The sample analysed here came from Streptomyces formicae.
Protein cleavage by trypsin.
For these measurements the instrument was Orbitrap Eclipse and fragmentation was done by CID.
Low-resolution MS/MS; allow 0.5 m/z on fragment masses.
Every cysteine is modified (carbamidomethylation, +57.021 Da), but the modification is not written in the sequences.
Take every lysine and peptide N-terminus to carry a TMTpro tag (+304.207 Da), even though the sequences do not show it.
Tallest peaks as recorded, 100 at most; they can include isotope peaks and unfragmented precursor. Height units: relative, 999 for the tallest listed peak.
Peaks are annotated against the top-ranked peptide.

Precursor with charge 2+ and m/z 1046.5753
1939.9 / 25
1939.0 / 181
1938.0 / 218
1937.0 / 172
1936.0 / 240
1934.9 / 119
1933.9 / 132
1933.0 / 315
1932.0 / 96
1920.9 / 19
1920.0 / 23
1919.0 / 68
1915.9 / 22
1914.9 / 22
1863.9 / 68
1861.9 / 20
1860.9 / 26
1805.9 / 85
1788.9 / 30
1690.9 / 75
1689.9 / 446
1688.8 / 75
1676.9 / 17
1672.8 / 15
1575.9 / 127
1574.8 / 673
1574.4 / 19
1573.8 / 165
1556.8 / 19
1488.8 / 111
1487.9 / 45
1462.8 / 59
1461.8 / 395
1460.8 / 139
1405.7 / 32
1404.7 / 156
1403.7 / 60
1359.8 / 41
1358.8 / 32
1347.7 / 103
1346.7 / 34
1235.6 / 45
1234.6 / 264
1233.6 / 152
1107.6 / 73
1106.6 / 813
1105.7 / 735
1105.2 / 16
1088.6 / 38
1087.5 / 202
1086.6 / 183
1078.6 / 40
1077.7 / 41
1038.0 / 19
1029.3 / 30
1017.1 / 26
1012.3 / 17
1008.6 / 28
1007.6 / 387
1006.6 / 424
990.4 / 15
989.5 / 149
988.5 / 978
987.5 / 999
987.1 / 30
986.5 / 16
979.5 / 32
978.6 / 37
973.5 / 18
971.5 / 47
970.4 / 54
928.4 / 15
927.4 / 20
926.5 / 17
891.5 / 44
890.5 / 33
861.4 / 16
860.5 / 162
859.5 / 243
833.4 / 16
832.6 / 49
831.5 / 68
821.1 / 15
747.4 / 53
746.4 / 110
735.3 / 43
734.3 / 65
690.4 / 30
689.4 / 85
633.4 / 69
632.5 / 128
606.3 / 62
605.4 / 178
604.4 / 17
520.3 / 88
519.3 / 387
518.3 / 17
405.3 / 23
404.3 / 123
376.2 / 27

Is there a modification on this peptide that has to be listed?
No.

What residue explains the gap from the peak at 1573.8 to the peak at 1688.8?
Delta = 115.0; match: aspartate (D) (residue mass 115.0).

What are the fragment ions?
605.4 is y5 | 734.3 is y6 | 890.5 is y8 | 987.5 is y9 | 1086.6 is y10 | 1233.6 is y11 | 1346.7 is y12 | 1403.7 is y13 | 1460.8 is y14 | 1573.8 is y15 | 1688.8 is y16 | 404.3 is b1 | 519.3 is b2 | 632.5 is b3 | 689.4 is b4 | 746.4 is b5 | 859.5 is b6 | 1006.6 is b7 | 1105.7 is b8 | 1358.8 is b11 | 1487.9 is b12 | 970.4 is y9-NH3 | 1087.5 is b8-H2O | 376.2 is a1 | 604.4 is a3 | 831.5 is a6 | 978.6 is a7 | 1077.7 is a8 | 405.3 is b1 13C | 520.3 is b2 13C | 606.3 is y5 13C | 633.4 is b3 13C | 690.4 is b4 13C | 747.4 is b5 13C | 860.5 is b6 13C | 1088.6 is b8-H2O 13C

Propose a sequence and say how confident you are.
#1 VDLGGLFVPGVEGMELR - 0.99

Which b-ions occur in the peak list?
b1, b2, b3, b4, b5, b6, b7, b8, b11 and b12.

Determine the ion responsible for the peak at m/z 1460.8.
The m/z 1460.8 peak is y14, meaning the last 14 residues (GGLFVPGVEGMELR), charge 1+.

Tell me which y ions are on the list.
y5, y6, y8, y9, y10, y11, y12, y13, y14, y15 and y16.

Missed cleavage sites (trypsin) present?
No site was missed.